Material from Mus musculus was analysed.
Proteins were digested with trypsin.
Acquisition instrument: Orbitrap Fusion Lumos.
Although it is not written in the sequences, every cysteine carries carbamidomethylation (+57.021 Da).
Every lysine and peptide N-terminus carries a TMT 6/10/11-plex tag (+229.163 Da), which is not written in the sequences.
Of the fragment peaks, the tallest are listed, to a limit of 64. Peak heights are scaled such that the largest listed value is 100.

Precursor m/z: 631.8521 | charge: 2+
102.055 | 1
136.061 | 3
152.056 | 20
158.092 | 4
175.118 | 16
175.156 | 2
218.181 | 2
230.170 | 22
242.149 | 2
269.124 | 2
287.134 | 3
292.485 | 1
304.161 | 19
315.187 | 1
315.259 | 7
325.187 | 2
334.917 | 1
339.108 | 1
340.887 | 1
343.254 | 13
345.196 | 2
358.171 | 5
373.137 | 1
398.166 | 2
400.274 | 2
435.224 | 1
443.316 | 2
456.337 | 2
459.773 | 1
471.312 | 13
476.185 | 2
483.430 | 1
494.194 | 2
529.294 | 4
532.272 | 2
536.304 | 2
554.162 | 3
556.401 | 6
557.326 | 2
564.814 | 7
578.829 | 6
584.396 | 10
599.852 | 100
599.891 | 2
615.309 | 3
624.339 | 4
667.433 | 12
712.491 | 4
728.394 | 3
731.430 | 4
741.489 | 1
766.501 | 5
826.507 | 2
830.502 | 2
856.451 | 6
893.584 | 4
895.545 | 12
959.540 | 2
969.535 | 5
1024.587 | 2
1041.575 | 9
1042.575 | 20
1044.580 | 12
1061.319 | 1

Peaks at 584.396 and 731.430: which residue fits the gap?
A gap of 147.034 fits methionine (M) with oxidation, residue mass 147.035.

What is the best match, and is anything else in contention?
1) LQLM(ox)VEER | 99%

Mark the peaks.
175.12 y1, 304.16 y2, 532.27 y4, 343.25 b1, 471.31 b2, 584.40 b3, 731.43 b4, 830.50 b5, 959.54 b6, 158.09 y1-NH3, 287.13 y2-NH3, 615.31 y5-CH4SO, 728.39 y6-CH4SO, 856.45 y7-CH4SO, 667.43 b4-CH4SO, 766.50 b5-CH4SO, 895.55 b6-CH4SO, 1024.59 b7-CH4SO, 315.26 a1, 443.32 a2, 556.40 a3, 599.85 precursor-CH4SO²⁺, 102.06 imm. E, 230.17 tag ion

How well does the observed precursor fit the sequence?
m/z (calc) = 631.8524; error = -0.5 ppm.

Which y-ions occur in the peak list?
y1, y2 and y4.